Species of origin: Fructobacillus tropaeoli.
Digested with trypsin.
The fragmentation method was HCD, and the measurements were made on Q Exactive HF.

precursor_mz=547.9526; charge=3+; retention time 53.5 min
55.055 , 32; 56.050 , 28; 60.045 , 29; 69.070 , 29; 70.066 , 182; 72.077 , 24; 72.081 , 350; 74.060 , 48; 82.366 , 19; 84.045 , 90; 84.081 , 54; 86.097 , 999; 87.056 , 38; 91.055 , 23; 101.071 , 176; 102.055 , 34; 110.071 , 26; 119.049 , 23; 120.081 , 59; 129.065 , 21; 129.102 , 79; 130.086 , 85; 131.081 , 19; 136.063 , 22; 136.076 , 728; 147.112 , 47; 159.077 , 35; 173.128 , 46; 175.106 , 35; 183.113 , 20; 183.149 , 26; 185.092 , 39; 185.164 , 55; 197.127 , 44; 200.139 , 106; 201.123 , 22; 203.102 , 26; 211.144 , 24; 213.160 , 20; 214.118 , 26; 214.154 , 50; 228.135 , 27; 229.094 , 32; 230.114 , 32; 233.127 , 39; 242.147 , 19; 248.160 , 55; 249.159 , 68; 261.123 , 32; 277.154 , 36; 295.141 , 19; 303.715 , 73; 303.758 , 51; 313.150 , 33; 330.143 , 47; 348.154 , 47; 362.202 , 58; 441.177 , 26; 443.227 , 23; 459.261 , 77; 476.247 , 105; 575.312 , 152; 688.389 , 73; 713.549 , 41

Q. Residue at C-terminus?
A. Lysine, i.e. K.

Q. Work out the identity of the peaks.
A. 60.045 -> imm. S, 70.066 -> imm. P, 72.081 -> imm. V, 74.060 -> y1++, 84.045 -> imm. Q-NH3, 84.081 -> imm. K-NH3, 86.097 -> imm. L/I, 87.056 -> imm. N, 101.071 -> imm. Q, 129.102 -> y1-H2O, 130.086 -> y1-NH3, 136.076 -> imm. Y, 147.112 -> y1, 173.128 -> int. SI-CO, 175.106 -> a2, 183.113 -> int. SI-H2O, 185.092 -> b2-H2O, 185.164 -> int. LV-CO, 201.123 -> int. SI, 203.102 -> b2, 213.160 -> int. LV, 214.118 -> int. VN, 229.094 -> int. NN, 230.114 -> y4-NH3++, 233.127 -> int. PY-CO, 248.160 -> y2, 249.159 -> int. IY-CO, 261.123 -> int. PY, 277.154 -> int. IY, 313.150 -> b3-H2O, 330.143 -> int. NNT, 348.154 -> int. PYS, 362.202 -> y3, 476.247 -> y4, 575.312 -> y5, 688.389 -> y6

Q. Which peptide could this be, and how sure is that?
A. TTQPYSIYLVNNTK (0.99)

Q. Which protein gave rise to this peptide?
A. Exopolysaccharide export protein/domain GumC/Wzc1 (GumC) (R53137_KAKDMLNK_00104, A0ABN9YNG7), residues 189 to 202.

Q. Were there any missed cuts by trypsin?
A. None present.

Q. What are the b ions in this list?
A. b2.

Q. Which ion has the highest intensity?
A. m/z 86.097 is due to imm. L/I, that is, the immonium ion of leucine or isoleucine.